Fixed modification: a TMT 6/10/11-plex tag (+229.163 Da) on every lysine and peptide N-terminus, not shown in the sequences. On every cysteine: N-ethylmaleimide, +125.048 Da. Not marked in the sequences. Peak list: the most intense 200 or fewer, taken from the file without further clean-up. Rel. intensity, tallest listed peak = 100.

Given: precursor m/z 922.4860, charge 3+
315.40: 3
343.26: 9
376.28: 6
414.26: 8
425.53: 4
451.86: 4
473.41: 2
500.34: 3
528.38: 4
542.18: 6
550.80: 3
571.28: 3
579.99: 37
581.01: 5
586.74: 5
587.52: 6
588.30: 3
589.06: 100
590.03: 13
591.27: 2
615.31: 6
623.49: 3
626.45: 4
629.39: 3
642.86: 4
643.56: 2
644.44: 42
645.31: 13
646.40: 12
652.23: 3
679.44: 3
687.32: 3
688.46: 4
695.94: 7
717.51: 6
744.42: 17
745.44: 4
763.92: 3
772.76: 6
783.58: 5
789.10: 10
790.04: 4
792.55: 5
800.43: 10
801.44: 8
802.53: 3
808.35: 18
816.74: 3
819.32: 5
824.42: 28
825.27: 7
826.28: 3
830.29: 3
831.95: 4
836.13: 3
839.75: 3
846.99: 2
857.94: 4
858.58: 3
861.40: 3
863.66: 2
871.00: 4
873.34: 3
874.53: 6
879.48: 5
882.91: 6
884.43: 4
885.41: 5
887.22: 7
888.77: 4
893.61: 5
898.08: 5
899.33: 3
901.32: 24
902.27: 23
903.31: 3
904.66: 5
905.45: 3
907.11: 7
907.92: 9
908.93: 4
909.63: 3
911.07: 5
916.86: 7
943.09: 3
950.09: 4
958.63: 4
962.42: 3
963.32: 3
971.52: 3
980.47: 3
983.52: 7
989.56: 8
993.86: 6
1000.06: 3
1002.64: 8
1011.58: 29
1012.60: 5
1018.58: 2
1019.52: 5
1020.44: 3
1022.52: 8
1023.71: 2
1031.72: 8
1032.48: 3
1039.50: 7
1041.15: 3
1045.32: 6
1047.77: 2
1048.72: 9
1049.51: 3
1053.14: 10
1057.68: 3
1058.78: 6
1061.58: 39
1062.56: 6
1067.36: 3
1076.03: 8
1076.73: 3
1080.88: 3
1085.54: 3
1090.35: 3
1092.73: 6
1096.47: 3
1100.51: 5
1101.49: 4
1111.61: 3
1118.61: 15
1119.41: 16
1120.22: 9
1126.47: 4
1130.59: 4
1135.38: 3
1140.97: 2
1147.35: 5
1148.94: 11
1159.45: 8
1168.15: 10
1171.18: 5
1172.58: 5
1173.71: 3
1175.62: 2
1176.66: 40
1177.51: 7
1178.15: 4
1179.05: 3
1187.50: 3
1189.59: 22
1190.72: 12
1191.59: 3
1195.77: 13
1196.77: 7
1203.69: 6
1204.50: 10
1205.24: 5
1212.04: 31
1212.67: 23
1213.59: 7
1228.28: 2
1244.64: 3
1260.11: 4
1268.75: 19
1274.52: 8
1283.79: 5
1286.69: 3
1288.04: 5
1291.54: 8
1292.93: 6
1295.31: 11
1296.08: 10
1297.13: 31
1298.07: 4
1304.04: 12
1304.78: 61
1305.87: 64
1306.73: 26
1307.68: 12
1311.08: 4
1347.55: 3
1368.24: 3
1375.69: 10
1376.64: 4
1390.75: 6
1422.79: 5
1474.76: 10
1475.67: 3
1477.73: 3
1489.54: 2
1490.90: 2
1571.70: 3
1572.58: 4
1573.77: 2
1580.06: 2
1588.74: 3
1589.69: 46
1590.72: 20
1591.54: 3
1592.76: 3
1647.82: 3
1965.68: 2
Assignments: y1 +K = 376.28; y4 +PGN = 644.44; y5 +R = 800.43; y6 +T = 901.32; y7 +F = 1048.72; y8 +Q = 1176.66; y8^2 = 589.06; y10 +VD = 1390.75; y11^2 +W = 789.10; y12 +A = 1647.82; y12^2 = 824.42; y16^2 = 1011.58; y17^2 +E = 1076.03; y18^2 +S = 1119.41; y20^2 +AN = 1212.04; y20^3 = 808.35; b1 +L = 343.26; b2 +A = 414.26; b3 +N = 528.38; b4 +S = 615.31; b5 +E = 744.42; b8 +GTS = 989.56; b9 +E = 1118.61; b10 +A = 1189.59; b11 +W = 1375.69; b12 +V = 1474.76; b13 +D = 1589.69; b17^2 = 1061.58; b20^2 +PGN = 1195.77; y9-NH3 = 1274.52; y4 13C = 645.31; b5 13C = 745.44; y8 13C = 1177.51; b10 13C = 1190.72; b11 13C = 1376.64; b12 13C = 1475.67; b13 13C = 1590.72
Peptide call: LANSEGTSEAWVDQFTRPGNK [very strong, 99%]
Calculated monoisotopic mass: 2764.4186 Da | Share of listed intensity explained: 40% | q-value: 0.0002 | Organism: Mus musculus | Order taken from the database: G6-S8, P18-N20

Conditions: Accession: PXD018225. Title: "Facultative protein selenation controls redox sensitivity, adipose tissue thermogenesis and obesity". Material from Mus musculus was analysed. The digestion used trypsin. Recorded with CID fragmentation (instrument: LTQ Orbitrap Velos). The fragment scans are low resolution (about ±0.5 m/z).